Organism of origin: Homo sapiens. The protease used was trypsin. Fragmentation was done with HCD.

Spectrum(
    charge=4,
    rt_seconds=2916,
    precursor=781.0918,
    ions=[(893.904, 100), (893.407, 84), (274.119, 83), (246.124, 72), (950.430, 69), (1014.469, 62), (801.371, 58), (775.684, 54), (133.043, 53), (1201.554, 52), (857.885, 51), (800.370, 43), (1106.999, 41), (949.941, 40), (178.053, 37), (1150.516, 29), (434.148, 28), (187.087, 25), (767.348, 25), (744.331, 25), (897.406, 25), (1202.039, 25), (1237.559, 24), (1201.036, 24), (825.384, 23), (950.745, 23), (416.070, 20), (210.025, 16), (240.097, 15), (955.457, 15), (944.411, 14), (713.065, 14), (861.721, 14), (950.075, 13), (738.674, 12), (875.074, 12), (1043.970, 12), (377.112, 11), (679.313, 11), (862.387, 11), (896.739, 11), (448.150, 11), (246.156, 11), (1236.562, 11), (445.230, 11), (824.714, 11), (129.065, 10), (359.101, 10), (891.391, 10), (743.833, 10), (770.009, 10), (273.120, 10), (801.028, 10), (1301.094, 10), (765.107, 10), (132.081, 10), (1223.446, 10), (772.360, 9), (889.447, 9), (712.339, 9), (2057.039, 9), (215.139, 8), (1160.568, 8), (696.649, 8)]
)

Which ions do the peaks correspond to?
y2 +AR at 246.156, y7 at 889.447, y7 2+ at 445.230, y11 2+ at 679.313, y12 2+ +E at 743.833, y13 2+ +L at 800.370, y14 2+ +D at 857.885, y15 2+ +A at 893.407, y16 2+ +L at 949.941, y17 2+ +E at 1014.469, y19 2+ +GQ at 1106.999, y20 2+ +S at 1150.516, y20 3+ at 767.348, y21 2+ +T at 1201.036, y21 3+ at 801.028, y22 2+ +A at 1236.562, y22 3+ at 824.714, y23 2+ +E at 1301.094, y24 3+ +S at 896.739, y25 3+ +C(+57.02) at 950.075, b2 +SW at 274.119, b3 +C(+57.02) at 434.148, b11 at 1223.446, a2 at 246.124, SGQ internal at 273.120, C(+57.02)SE-H2O internal at 359.101, C(+57.02)SE internal at 377.112, C(+57.02)SEA internal at 448.150, imm(C(cam)) at 133.043, y15 2+ isotope at 893.904

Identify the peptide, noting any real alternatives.
1. SWC(+57.02)SEATSGQELADLESEHDERTQEAR (secure, 99%)

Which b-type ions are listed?
b2, b3 and b11.